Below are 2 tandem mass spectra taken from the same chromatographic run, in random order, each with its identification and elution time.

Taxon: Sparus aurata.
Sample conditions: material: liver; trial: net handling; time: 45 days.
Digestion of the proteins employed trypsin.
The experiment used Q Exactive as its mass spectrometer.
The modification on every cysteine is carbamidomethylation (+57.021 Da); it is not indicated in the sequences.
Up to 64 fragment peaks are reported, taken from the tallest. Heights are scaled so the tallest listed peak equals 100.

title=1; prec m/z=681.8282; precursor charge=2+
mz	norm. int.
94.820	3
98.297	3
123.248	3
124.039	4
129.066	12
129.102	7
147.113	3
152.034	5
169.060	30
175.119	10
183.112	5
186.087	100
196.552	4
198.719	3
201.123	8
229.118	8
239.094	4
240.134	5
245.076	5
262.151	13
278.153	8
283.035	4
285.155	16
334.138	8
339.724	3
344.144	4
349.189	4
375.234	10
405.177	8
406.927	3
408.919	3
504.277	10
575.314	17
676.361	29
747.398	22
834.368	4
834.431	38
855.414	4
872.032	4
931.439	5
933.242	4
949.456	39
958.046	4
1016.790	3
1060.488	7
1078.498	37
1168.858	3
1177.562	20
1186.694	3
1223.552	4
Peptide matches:
#1 GQVEDSATAEISR [very high, 99%]
Explained peaks: 169.060 (b(2)-17), 175.119 (y(1)), 183.112 (internal IS-18), 186.087 (b(2)), 201.123 (internal IS), 229.118 (internal VE), 245.076 (internal ED), 262.151 (y(2)), 285.155 (b(3)), 344.144 (internal VED), 375.234 (y(3)), 504.277 (y(4)), 575.314 (y(5)), 676.361 (y(6)), 747.398 (y(7)), 834.431 (y(8)), 931.439 (y(9)-18), 949.456 (y(9)), 1060.488 (y(10)-18), 1078.498 (y(10)), 1177.562 (y(11))
Retention time: 35.0 min

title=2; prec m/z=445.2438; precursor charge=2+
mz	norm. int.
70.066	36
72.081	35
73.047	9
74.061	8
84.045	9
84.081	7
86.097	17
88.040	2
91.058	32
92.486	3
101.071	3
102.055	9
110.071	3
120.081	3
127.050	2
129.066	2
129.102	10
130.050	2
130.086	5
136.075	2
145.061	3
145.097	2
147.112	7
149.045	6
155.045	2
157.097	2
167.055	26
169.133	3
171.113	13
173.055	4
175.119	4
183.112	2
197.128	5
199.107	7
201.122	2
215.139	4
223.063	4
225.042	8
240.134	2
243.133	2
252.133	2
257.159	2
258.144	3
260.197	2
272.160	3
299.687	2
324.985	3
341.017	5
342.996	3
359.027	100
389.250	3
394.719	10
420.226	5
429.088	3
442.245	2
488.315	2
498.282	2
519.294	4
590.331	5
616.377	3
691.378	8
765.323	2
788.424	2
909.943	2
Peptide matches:
#1 TPTAVCLK [very high, 99%]
Explained peaks: 70.066 (immonium P), 72.081 (immonium V), 74.061 (a(1)), 84.081 (immonium K-17), 86.097 (immonium L/I), 129.102 (y(1)-18), 130.086 (y(1)-17), 147.112 (y(1)), 171.113 (a(2)), 199.107 (b(2)), 260.197 (y(2)), 272.160 (a(3)), 394.719 (y(7)(2+)), 420.226 (y(3)), 519.294 (y(4)), 590.331 (y(5)), 691.378 (y(6)), 788.424 (y(7))
Retention time: 29.4 min